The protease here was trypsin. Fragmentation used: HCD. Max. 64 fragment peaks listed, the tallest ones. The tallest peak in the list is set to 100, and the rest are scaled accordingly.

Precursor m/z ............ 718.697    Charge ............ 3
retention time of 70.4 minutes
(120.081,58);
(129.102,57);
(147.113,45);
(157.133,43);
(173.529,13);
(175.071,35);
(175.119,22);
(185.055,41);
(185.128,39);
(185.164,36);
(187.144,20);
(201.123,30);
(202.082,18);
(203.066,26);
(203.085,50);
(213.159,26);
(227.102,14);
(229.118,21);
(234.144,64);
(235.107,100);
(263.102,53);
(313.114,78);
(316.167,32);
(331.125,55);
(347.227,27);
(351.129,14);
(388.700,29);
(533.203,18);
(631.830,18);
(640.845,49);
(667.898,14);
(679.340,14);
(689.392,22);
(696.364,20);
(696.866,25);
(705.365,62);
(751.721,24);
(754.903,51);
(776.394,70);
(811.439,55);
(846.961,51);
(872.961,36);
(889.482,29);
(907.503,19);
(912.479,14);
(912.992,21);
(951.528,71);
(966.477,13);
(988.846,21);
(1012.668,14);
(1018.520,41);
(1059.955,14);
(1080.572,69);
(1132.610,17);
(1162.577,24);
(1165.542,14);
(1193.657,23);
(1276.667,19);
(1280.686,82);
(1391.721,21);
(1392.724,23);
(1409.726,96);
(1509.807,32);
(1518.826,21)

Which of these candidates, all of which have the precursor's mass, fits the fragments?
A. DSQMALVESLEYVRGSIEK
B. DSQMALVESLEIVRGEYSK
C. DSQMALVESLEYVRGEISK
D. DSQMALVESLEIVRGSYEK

C: DSQMALVESLEYVRGEISK.

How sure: very strong, 99%
Interpreted peaks: y1 +K = 147.11 | y2 +S = 234.14 | y3 +I = 347.23 | y6 +RGE = 689.39 | y8 +YV = 951.53 | y9 +E = 1080.57 | y10 +L = 1193.66 | y11 +S = 1280.69 | y11++ = 640.85 | y12 +E = 1409.73 | y12++ = 705.37 | y13++ +V = 754.90 | y14++ +L = 811.44 | y15++ +A = 846.96 | y16++ +M = 912.48 | b2 +DS = 203.07 | b3 +Q = 331.13 | b5 +MA = 533.20 | y1-H2O = 129.10 | y12-H2O = 1391.72 | y12-H2O++ = 696.36 | b2-H2O = 185.06 | b3-H2O = 313.11 | a2 = 175.07 | int. AL-CO = 157.13 | int. AL = 185.13 | int. LV-CO = 185.16 | int. SL = 201.12 | int. MA = 203.09 | int. LV = 213.16 | int. VE = 229.12 | int. MAL = 316.17 | y12-H2O++ 13C = 696.87 | y12-H2O 13C = 1392.72